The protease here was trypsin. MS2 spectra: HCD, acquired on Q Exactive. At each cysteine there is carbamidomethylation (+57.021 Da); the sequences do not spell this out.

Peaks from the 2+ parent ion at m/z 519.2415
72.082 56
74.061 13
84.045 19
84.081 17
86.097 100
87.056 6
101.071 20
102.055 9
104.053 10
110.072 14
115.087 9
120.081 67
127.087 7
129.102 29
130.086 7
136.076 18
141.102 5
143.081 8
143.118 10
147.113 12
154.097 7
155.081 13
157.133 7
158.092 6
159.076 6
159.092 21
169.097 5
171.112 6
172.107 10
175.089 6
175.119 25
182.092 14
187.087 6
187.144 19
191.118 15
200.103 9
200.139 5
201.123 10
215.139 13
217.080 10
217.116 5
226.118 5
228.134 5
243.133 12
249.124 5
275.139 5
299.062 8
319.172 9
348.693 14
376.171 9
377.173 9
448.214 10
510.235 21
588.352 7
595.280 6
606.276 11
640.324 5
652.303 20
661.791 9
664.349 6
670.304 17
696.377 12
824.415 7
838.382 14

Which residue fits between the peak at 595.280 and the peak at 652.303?
The gap comes to 57.023. The residue that fits is glycine (G), residue mass 57.021.

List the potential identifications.
QAWGFEGSR (very strong, 99%)

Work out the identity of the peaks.
175.119 y1+ +R
319.172 y3+ +GS
448.214 y4+ +E
595.280 y5+ +F
652.303 y6+ +G
838.382 y7+ +W
200.103 b2+ +QA
158.092 y1-NH3+
182.092 b2-H2O+
101.071 a1+
172.107 a2+
510.235 precursor-H2O++
84.045 imm. E-H2O
102.055 imm. E
120.081 imm. F
159.092 imm. W

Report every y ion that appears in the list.
y1, y3, y4, y5, y6 and y7.

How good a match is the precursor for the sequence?
We calculate m/z 519.2436, so the error is -4.0 ppm.

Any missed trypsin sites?
No missed cleavages.